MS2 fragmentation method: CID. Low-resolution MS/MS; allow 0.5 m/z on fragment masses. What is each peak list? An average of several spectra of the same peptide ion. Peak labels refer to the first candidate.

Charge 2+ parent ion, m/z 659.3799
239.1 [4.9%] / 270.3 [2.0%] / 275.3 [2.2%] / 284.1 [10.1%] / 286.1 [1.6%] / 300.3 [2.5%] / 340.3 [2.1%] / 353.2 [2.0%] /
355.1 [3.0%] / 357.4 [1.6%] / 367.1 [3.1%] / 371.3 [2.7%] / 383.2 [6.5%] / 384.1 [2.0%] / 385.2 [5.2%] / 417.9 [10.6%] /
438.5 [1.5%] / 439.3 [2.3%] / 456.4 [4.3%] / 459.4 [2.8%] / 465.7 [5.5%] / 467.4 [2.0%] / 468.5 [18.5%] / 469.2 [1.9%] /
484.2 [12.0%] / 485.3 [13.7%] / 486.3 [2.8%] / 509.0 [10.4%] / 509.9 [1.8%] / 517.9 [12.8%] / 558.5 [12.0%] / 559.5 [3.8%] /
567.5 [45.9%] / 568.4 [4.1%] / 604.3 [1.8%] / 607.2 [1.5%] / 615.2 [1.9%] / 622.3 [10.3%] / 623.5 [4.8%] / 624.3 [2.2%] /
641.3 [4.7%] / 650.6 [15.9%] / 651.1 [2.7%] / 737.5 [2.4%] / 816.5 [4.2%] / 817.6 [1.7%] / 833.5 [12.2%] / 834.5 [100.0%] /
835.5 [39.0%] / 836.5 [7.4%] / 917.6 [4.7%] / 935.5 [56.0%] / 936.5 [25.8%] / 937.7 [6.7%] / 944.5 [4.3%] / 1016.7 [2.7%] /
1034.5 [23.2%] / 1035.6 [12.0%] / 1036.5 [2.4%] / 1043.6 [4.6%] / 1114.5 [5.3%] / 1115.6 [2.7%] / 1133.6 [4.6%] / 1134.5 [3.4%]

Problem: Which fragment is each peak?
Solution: 834.5: y(8) | 935.5: y(9) | 567.5: y(11)^2 | 835.5: y(8)+i | 936.5: y(9)+i | 1034.5: y(10) | 468.5: y(9)^2 | 650.6: precursor-H2O^2 | 485.3: y(5) | 517.9: y(10)^2 | 833.5: b(8) | 484.2: b(5) | 1035.6: y(10)+i | 417.9: y(8)^2 | 509.0: y(10)-H2O^2 | 622.3: y(6) | 284.1: b(3) | 383.2: b(4) | 1114.5: b(11) | 1043.6: b(10) | 1133.6: y(11) | 456.4: a(5) | 1134.5: y(11)+i | 355.1: a(4) | 486.3: y(5)+i | 371.3: y(4)-NH3 | 737.5: y(7) | 275.3: y(3) | 384.1: b(4)+i

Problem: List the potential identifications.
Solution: AIVVTPDHPLAGK
Conf.: 99%

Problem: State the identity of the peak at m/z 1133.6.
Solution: The signal at m/z 1133.6 is annotated y(11): the last 11 residues (VVTPDHPLAGK), charge 1+.

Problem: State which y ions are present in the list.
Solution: y3, y5, y6, y7, y8, y9, y10 and y11.

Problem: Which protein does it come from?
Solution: HTH-type transcriptional regulator CysB (cysB, P0A9F3), residues 169 to 181.